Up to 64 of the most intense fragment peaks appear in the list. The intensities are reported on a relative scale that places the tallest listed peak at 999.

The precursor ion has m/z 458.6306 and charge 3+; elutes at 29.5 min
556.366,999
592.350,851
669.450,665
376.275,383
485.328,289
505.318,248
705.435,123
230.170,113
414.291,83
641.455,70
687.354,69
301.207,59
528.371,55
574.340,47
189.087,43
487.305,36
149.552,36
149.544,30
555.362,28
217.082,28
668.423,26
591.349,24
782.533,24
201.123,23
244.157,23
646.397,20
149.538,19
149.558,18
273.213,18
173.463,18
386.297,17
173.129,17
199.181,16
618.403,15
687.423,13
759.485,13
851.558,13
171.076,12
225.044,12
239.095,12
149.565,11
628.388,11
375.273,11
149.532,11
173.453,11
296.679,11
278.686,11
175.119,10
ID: [TMT6plex]-AIAALISEK[TMT6plex]
Probability correct: 99%
Modified residues: a TMT 6/10/11-plex tag on the N-terminus and a TMT 6/10/11-plex tag on K9
Formula: C57[13C]8H114N12[15N]2O17
Theoretical neutral mass: 1372.8695 Da
Explained intensity: 91%
Observed mass: 1372.870 Da
Labelled peaks:
internal IS-CO	173.13
internal SE-CO	189.09
internal IS	201.12
internal SE	217.08
tag ion	230.17
y2-H2O^2	244.16
a1	273.21
y3^2	296.68
b1	301.21
y1	376.28
a2	386.30
b2	414.29
b3	485.33
y2-H2O	487.31
y2	505.32
a4	528.37
b4	556.37
y3-H2O	574.34
y3	592.35
a5	641.46
b5	669.45
y4-H2O	687.42
y4	705.44
b6	782.53
b7-H2O	851.56

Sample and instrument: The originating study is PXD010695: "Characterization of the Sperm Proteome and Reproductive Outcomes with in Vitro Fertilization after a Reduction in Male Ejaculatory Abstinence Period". The sample under study is from Homo sapiens. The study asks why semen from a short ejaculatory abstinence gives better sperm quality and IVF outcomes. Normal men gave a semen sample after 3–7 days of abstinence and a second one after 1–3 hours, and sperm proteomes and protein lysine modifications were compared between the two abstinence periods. The sample: material: sperm from semen; clinical group: normal. Protease used: trypsin. Tandem mass spectra were obtained on Orbitrap Fusion by means of HCD fragmentation.